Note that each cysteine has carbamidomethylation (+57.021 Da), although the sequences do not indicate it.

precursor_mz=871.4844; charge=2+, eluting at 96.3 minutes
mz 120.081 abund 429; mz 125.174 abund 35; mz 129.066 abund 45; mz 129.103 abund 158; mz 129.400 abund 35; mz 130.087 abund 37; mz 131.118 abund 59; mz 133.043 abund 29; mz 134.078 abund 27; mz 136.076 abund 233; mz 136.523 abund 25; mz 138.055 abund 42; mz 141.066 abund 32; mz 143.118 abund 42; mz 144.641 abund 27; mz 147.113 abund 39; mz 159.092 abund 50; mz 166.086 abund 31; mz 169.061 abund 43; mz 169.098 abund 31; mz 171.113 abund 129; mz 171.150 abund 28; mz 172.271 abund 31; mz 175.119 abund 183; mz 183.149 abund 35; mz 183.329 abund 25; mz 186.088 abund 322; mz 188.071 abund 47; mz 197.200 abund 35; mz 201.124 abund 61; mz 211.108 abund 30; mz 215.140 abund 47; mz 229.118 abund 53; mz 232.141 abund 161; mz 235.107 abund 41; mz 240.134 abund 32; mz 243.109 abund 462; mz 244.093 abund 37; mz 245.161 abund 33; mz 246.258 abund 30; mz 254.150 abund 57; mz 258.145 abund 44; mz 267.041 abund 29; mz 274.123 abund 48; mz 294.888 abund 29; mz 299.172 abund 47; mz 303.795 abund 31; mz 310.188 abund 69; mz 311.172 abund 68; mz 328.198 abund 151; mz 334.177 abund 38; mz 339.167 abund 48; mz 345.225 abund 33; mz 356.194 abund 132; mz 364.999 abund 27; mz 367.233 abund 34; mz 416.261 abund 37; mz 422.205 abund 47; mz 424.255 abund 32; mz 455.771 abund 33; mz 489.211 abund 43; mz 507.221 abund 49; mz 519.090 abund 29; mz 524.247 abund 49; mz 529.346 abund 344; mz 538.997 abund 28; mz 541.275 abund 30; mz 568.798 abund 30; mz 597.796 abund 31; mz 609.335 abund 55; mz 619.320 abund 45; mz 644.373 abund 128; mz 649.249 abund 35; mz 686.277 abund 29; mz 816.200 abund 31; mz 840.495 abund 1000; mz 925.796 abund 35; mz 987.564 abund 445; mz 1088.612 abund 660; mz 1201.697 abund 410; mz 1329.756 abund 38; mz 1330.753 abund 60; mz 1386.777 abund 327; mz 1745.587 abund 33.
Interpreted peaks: 840.50 y8, 1088.61 y10, 243.11 b3, 987.56 y9, 120.08 imm(F), 1201.70 y11, 529.35 y5, 1386.78 y13, 186.09 b2, 175.12 y1, 232.14 y2, 328.20 y3-NH3, 356.19 b4, 171.11 GL internal, 644.37 y6, 201.12 DL-CO internal, 1330.75 y12 M+1, 229.12 DL internal, 524.25 b6-NH3, 339.17 b4-NH3, 215.14 LT internal, 299.17 QGL internal, 169.06 b2-NH3, 143.12 GL-CO internal, 1329.76 y12, 416.26 y4, 345.23 y3, 541.28 b6
Assignment: GQGLGQLTFPVDLAIGR
P(correct): 0.99
Other possibilities: none found
Modified residues: none; Monoisotopic mass: 1740.9523 Da; Explained intensity: 71%; Cleavages seen: 14 of 16; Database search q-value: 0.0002; Observed mass: 1740.954 Da; Order not shown by the fragments: G1-Q2, P10-V11

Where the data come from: Digestion enzyme: trypsin. Acquisition instrument: Q Exactive.